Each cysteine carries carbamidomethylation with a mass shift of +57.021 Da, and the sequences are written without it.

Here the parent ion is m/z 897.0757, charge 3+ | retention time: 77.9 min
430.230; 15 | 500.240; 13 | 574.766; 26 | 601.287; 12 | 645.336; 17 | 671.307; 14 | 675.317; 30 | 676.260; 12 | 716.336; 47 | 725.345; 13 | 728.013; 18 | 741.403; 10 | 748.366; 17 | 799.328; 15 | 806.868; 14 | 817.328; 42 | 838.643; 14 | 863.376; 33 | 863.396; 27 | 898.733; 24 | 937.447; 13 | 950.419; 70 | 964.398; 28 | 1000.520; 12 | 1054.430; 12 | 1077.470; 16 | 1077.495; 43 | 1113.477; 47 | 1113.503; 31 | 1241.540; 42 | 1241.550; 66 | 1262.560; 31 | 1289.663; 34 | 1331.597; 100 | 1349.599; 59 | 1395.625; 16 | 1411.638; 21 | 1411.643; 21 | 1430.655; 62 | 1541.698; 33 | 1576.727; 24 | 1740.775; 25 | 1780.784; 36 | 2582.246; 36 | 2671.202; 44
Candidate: N[+0.9840]GSGAGGDSIFLANSVQYSDFNGPGEK - 95%
Mods: deamidation on N1
Molecular formula: C115H169N31O44
Theoretical neutral mass: 2688.1940 Da
Matched intensity: 51%
Assigned peaks: 430.230 -> y4 | 601.287 -> y6 | 748.366 -> y7 | 799.328 -> b10-H2O | 806.868 -> y15++ | 817.328 -> b10 | 863.396 -> y8 | 950.419 -> y9 | 964.398 -> b11 | 1077.495 -> b12 | 1113.477 -> y10 | 1241.540 -> y11 | 1262.560 -> b14 | 1331.597 -> b15-H2O | 1349.599 -> b15 | 1430.655 -> b16-H2O | 1541.698 -> y14 | 1576.727 -> b17

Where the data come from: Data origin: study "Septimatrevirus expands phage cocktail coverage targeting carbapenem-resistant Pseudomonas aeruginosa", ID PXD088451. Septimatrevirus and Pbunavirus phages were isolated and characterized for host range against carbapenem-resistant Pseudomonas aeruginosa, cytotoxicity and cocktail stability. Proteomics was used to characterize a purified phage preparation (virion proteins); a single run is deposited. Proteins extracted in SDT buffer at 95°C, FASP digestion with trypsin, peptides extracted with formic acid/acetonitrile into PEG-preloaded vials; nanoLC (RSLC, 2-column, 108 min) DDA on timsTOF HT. Digestion: trypsin. Instrument = timsTOF HT.